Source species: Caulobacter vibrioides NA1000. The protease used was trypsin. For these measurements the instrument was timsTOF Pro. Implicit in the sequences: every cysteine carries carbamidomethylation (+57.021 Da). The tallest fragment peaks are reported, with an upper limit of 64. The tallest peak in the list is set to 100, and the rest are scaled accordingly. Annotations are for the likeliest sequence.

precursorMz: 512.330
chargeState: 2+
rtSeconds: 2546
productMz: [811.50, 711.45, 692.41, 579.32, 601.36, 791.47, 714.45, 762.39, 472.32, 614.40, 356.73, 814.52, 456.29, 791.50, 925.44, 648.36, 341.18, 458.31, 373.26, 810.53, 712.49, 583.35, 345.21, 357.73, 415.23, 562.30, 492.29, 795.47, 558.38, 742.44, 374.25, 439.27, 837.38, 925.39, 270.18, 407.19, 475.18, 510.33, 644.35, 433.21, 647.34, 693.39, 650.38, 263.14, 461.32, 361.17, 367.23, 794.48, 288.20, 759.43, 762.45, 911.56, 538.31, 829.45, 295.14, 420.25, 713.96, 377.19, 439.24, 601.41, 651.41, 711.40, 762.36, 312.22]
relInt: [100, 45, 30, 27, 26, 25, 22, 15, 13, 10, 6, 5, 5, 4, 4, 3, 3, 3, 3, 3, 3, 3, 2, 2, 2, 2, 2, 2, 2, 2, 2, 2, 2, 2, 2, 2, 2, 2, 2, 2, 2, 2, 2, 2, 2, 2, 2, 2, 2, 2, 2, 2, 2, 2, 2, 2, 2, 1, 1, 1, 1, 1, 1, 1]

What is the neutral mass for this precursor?
The m/z less the proton mass (1.00728), all multiplied by 2, is 1022.645 Da.

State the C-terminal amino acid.
Arginine [R].

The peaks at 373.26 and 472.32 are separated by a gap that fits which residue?
The interval measures 99.06 and matches valine (V), residue mass 99.07.

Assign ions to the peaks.
357.73: y6++, 373.26: y3, 472.32: y4, 583.35: y5-H2O, 601.36: y5, 651.41: b6, 714.45: y6, 794.48: y7-NH3, 811.50: y7

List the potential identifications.
1. IVPLEVVVR (confidence 99%)